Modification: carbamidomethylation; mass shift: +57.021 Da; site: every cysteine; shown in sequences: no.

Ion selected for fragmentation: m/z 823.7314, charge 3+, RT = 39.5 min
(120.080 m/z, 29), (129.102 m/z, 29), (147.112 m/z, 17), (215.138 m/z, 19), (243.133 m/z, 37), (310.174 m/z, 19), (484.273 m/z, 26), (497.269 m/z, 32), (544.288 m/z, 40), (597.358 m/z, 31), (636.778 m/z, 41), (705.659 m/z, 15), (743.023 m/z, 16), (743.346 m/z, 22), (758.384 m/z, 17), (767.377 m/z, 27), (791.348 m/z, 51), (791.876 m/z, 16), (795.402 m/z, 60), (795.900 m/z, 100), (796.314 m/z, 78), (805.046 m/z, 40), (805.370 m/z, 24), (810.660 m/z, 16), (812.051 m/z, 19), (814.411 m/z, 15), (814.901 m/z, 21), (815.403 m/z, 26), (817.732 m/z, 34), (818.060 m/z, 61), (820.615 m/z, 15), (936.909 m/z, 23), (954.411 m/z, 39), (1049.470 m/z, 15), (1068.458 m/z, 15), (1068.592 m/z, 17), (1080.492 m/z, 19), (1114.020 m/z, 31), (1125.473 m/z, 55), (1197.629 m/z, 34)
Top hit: LELQIKEVDEFGNYSCPHYK, probability 99%
Mods: only the fixed ones
Monoisotopic mass: 2468.1682 Da
Backbone bonds with an ion: 12 of 19
Measured neutral mass: 2468.172 Da
Stretches of unproven order: L1-E2, L3-Q4, K6-D9, S15-C16, P17-H18
Marked peaks: {"immonium F": 120.08, "y1-H2O": 129.10, "y1": 147.11, "a2": 215.14, "b2": 243.13, "y2": 310.17, "b4": 484.27, "y4": 544.29, "b5": 597.36, "y10²⁺": 636.78, "y18³⁺": 743.02, "b13²⁺": 758.38, "y6": 791.35, "precursor-H2O³⁺": 817.73, "precursor-NH3³⁺": 818.06, "y15²⁺": 936.91, "y7": 954.41, "y8": 1068.46, "b9": 1068.59, "b18²⁺": 1080.49, "y18²⁺": 1114.02, "y9": 1125.47, "b10": 1197.63}

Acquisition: Sample details: run type: standard. The technique used to fragment the peptides was HCD. The peptides are synthetic standards.